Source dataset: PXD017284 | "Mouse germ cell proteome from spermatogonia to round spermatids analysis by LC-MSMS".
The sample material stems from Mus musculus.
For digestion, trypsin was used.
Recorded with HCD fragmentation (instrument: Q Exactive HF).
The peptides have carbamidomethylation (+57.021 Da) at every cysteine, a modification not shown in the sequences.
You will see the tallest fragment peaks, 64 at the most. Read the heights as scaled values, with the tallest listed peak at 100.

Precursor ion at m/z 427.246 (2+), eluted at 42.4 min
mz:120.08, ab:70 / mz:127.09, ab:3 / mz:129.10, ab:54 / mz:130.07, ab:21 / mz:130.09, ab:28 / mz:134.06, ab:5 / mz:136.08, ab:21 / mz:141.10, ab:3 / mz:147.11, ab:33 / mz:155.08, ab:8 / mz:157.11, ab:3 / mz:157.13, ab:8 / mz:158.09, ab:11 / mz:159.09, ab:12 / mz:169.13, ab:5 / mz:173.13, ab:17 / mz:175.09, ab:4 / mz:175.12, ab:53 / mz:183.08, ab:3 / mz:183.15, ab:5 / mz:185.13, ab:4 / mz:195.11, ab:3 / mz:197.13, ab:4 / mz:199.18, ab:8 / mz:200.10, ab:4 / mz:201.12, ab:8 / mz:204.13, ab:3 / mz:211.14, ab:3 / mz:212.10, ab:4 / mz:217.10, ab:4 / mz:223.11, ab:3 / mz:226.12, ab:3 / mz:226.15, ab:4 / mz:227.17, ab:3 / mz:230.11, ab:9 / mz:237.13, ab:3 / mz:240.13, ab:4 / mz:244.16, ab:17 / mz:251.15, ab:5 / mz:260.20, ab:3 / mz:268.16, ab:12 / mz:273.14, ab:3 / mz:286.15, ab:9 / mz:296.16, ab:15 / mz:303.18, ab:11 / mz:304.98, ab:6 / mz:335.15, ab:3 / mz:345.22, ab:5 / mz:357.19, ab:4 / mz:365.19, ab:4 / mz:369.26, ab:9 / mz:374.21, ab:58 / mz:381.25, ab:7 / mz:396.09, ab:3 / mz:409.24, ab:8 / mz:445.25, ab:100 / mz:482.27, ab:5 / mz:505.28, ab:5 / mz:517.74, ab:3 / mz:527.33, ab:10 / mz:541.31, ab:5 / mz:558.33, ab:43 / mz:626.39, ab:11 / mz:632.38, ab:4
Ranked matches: {"[Gln->pyro-Glu]-QAILAAQR": 0.99}
Mods: cyclisation to pyroglutamate on the N-terminus | Formula: C37H64N12O11 | Monoisotopic mass: 852.4818 Da | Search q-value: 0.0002 | Source protein: Endothelial differentiation-related factor 1 (Edf1, Q9JMG1) | Position in protein: 26-33 | Protein's organism: Mus musculus | Residues the ladder does not order: Q1-A2
Peak identities:
a2	155.08
y1-H2O	157.11
int(AI-CO)	157.13
y1-NH3	158.09
y1	175.12
b2	183.08
int(AI)	185.13
int(IL-CO)	199.18
int(AQ)	200.10
int(IL)	227.17
a3	268.16
y2-NH3	286.15
b3	296.16
y2	303.18
y3-NH3	357.19
y3	374.21
b4	409.24
y4	445.25
y5-NH3	541.31
y5	558.33